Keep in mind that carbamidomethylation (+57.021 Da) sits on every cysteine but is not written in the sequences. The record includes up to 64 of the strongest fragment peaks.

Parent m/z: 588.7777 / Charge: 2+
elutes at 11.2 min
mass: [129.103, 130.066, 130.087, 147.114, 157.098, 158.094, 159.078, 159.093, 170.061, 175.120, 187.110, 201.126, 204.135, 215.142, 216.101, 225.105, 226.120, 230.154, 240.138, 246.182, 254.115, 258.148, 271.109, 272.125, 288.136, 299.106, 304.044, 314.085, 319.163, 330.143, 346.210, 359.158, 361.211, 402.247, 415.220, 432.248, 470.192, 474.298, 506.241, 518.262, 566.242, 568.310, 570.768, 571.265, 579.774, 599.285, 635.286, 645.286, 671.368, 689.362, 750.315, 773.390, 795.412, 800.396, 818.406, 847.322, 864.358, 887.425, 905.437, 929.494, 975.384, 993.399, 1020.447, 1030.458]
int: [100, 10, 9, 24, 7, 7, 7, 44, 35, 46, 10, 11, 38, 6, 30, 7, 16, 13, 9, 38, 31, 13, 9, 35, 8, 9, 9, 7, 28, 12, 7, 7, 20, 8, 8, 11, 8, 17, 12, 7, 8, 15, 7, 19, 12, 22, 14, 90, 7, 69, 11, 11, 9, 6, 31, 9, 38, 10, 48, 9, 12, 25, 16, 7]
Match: (fo)-KDSETGENIR (toss-up); alternatively K(fo)DSETGENIR (long shot)
Annotation (top candidate): y1+ at 175.120, y3+ at 402.247, y6+ at 689.362, y7+ at 818.406, y8+ at 905.437, b1+ at 157.098, b2+ at 272.125, b3+ at 359.158, y1-NH3+ at 158.094, y7-H2O+ at 800.396, y8-H2O+ at 887.425, b2-H2O+ at 254.115, b4-H2O+ at 470.192, a1+ at 129.103, precursor-H2O++ at 579.774

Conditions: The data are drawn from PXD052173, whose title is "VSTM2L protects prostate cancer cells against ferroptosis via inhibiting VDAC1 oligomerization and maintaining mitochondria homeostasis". The sample derives from Homo sapiens. Proteolytic enzyme: trypsin. The instrument in this experiment was Q Exactive HF; ions were fragmented by HCD.